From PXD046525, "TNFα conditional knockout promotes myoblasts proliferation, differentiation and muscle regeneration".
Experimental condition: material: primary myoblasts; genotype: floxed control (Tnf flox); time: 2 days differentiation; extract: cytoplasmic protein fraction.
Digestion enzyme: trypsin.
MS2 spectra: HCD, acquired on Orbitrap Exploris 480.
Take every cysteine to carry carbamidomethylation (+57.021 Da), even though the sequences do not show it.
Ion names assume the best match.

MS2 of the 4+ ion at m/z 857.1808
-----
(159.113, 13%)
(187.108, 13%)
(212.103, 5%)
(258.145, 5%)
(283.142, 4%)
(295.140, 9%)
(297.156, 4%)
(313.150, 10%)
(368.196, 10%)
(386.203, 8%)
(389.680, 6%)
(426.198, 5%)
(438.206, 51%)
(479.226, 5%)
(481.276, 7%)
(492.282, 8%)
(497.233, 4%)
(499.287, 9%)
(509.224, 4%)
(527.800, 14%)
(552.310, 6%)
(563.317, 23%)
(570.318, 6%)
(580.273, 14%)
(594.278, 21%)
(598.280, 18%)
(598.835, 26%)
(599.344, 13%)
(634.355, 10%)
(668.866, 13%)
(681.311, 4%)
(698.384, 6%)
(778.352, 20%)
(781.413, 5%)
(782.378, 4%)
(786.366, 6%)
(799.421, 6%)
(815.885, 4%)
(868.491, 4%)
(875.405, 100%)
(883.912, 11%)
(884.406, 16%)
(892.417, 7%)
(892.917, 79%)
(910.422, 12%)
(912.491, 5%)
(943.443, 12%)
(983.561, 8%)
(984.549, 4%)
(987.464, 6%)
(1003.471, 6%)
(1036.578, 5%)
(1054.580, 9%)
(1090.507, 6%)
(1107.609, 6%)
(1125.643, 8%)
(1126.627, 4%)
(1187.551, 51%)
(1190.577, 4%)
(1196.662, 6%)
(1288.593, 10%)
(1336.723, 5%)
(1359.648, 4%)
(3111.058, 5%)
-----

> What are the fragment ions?
681.311 [y6+], 778.352 [y7+], 389.680 [y7++], 875.405 [y8+], 438.206 [y8++], 1003.471 [y9+], 1090.507 [y10+], 1187.551 [y11+], 594.278 [y11++], 1288.593 [y12+], 1359.648 [y13+], 815.885 [y16++], 892.917 [y18++], 943.443 [y19++], 187.108 [b2+], 258.145 [b3+], 386.203 [b5+], 499.287 [b6+], 570.318 [b7+], 698.384 [b8+], 799.421 [b9+], 983.561 [b11+], 1054.580 [b12+], 1125.643 [b13+], 1196.662 [b14+], 883.912 [y18-H2O++], 884.406 [y18-NH3++], 297.156 [b4-H2O+], 368.196 [b5-H2O+], 481.276 [b6-H2O+], 552.310 [b7-H2O+], 781.413 [b9-H2O+], 1036.578 [b12-H2O+], 1107.609 [b13-H2O+], 1336.723 [b16-H2O+], 159.113 [a2+], 295.140 [internal PSQ-H2O], 313.150 [internal PSQ], 426.198 [internal PGPSS], 497.233 [internal PGPSSA]

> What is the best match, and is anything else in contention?
SVAGALAQTLAAAAASVSTPGPSSATPSQPPATCSSR [99%]

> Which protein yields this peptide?
TSC22 domain family protein 2 (Tsc22d2, E9Q7M2), residues 113 to 149.

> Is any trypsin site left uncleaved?
Zero missed sites.